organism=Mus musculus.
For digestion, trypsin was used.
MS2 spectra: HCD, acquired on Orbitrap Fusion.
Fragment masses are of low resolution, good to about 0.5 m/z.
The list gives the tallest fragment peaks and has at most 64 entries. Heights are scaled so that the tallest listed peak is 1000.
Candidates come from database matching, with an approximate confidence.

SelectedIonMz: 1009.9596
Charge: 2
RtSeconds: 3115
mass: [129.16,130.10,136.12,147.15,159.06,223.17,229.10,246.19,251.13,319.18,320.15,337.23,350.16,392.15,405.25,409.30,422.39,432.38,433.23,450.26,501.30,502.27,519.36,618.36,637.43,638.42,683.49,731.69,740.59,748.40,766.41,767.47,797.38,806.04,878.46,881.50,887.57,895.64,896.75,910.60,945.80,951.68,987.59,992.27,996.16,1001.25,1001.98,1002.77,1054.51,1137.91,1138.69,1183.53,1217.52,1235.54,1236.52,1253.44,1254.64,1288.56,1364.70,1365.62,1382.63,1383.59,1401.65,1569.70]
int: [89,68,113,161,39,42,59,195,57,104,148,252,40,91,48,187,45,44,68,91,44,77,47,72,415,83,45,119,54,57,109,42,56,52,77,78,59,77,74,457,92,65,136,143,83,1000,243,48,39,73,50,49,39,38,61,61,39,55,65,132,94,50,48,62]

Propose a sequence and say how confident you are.
GSTYSNRDIDGLCLDFSR, 0.90

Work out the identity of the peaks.
  136.12 imm Y
  246.19 b3
  392.15 y3-17 or b4-17
  409.30 y3 or b4
  618.36 y11-18(2+)
  637.43 y5
  638.42 y5 isotope
  748.40 b7-18
  766.41 b7
  767.47 b7 isotope
  878.46 y15-18(2+)
  881.50 b8
  887.57 y15(2+)
  910.60 y8
  1001.25 prec-18(2+)
  1364.70 b13-18
  1365.62 b13-17
  1382.63 b13
  1383.59 b13 isotope

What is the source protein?
3'-5' exoribonuclease HELZ2 (Helz2, E9QAM5), residues 1926 to 1943 (shared; other genes: 1).